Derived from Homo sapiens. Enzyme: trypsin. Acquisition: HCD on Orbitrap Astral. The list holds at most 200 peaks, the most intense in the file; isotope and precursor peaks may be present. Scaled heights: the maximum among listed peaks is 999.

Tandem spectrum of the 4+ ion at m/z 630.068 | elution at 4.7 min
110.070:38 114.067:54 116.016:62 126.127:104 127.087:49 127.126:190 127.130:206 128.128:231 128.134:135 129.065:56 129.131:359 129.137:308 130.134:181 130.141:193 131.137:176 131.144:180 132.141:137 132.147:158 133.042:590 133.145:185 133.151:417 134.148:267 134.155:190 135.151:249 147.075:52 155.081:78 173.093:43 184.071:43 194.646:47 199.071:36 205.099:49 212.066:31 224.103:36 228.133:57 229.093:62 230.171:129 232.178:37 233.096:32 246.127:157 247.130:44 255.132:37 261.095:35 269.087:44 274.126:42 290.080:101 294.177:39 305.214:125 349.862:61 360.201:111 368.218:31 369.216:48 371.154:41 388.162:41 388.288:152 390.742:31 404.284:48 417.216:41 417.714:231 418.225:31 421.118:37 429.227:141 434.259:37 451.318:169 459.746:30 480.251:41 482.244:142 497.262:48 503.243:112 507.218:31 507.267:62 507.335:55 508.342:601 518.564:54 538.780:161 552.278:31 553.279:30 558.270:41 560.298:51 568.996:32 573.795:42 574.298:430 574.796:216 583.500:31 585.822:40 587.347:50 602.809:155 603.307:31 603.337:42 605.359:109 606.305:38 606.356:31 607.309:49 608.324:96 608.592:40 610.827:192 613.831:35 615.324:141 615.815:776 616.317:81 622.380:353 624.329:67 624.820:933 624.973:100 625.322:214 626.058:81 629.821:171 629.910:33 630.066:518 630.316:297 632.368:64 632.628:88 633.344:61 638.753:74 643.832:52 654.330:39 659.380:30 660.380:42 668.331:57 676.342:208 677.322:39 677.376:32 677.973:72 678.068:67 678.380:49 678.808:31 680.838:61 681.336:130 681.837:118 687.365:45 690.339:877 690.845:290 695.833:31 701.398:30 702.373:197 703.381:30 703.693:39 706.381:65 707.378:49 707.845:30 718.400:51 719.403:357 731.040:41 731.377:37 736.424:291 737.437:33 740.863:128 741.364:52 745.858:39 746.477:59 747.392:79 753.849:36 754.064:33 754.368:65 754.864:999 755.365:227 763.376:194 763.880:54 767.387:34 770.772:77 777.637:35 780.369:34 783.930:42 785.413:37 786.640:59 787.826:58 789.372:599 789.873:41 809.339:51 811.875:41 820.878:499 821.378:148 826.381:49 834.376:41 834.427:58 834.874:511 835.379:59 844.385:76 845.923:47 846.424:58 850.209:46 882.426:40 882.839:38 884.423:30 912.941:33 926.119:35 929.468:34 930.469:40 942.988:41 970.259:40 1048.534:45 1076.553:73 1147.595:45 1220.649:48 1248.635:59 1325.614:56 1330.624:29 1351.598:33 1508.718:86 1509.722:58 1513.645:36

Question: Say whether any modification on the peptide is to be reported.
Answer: The answer is yes: a TMTpro tag on the N-terminus, carbamidomethylation on C11 and a TMTpro tag on K16.

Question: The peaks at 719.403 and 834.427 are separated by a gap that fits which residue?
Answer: They sit 115.024 apart, and that matches aspartate (D) (residue mass 115.027).

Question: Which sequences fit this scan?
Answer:
#1 [+304.2071]-EREDEIATMEC[+57.0215]INNGK[+304.2071] (98%)

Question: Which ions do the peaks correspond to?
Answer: 451.318 is y1 | 508.342 is y2 | 622.380 is y3 | 736.424 is y4 | 434.259 is b1 | 719.403 is b3 | 360.201 is b3++ | 834.427 is b4 | 417.714 is b4++ | 482.244 is b5++ | 1076.553 is b6 | 538.780 is b6++ | 1147.595 is b7 | 574.298 is b7++ | 1248.635 is b8 | 624.820 is b8++ | 690.339 is b9++ | 1508.718 is b10 | 754.864 is b10++ | 834.874 is b11++ | 605.359 is y3-NH3 | 677.322 is y9-NH3++ | 701.398 is b3-H2O | 702.373 is b3-NH3 | 615.815 is b8-H2O++ | 681.336 is b9-H2O++ | 745.858 is b10-H2O++ | 882.426 is b12-H2O++ | 1220.649 is a8 | 630.066 is p++++ | 155.081 is int. AT-H2O | 173.093 is int. AT | 205.099 is int. TM-CO | 228.133 is int. IN | 229.093 is int. NN | 233.096 is int. TM | 290.080 is int. EC[+57.0215] | 388.162 is int. C[+57.0215]IN | 417.216 is int. IATM | 421.118 is int. MEC[+57.0215] | 133.042 is immonium C(cam) | 305.214 is whole tag | 126.127 is reporter ion | 127.126 is reporter ion | 127.130 is reporter ion | 128.128 is reporter ion | 128.134 is reporter ion | 129.131 is reporter ion | 129.137 is reporter ion | 130.134 is reporter ion | 130.141 is reporter ion | 131.137 is reporter ion | 131.144 is reporter ion | 132.141 is reporter ion | 132.147 is reporter ion | 133.145 is reporter ion | 133.151 is reporter ion | 134.148 is reporter ion | 134.155 is reporter ion | 135.151 is reporter ion | 574.796 is b7++ 13C | 616.317 is b8-H2O++ 13C | 625.322 is b8++ 13C | 630.316 is p++++ 13C | 681.837 is b9-H2O++ 13C | 690.845 is b9++ 13C | 703.381 is b3-NH3 13C | 755.365 is b10++ 13C | 835.379 is b11++ 13C | 1509.722 is b10 13C

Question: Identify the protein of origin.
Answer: 4-trimethylaminobutyraldehyde dehydrogenase (ALDH9A1, P49189), residues 86 to 101.